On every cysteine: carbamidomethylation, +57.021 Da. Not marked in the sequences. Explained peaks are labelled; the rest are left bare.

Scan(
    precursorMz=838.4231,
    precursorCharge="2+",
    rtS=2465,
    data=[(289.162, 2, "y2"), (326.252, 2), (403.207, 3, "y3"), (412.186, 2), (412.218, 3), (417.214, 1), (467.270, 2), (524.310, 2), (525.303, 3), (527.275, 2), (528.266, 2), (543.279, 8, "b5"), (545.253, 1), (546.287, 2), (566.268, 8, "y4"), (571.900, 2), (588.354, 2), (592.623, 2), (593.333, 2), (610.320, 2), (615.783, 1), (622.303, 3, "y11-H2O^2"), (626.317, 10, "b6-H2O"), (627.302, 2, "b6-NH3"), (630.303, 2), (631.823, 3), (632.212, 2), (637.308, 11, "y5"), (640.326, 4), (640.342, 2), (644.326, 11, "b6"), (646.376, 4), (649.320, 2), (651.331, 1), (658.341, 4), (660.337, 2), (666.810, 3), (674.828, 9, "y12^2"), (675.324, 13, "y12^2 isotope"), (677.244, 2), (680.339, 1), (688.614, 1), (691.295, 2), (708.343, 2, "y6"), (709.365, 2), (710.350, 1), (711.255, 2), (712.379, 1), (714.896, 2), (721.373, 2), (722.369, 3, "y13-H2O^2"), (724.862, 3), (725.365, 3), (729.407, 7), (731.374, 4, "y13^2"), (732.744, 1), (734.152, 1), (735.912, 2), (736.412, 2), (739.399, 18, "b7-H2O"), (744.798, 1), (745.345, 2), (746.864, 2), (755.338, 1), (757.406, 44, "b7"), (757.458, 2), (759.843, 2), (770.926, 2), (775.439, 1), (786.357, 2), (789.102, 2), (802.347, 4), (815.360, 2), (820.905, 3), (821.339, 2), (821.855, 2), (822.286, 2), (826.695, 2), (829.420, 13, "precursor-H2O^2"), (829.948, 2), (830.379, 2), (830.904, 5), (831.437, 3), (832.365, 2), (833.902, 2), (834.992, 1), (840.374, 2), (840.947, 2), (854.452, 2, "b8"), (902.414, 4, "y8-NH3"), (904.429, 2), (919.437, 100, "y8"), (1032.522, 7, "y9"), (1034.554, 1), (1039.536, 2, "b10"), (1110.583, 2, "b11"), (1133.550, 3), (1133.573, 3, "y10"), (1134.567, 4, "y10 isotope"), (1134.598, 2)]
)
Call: VDLSQTLPNAAYNNR
Posterior probability: 0.99
Calculated mass: 1674.8325 Da
Mass error: -0.5 ppm
Bonds covered: 11 of 14
Measured neutral mass: 1674.832 Da

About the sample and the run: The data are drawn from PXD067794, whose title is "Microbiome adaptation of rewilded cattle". Source organism: Bos taurus. The study examines the gut microbiome of a herd of rewilded cattle foraging on forest plants, grasses and seaweeds, using metagenomics, metaproteomics and plant DNA sequencing. Faecal samples from one collection period were analysed by metaproteomics to see which forages are digested and how microbial functions look. Digestion: trypsin. Recorded on timsTOF Pro.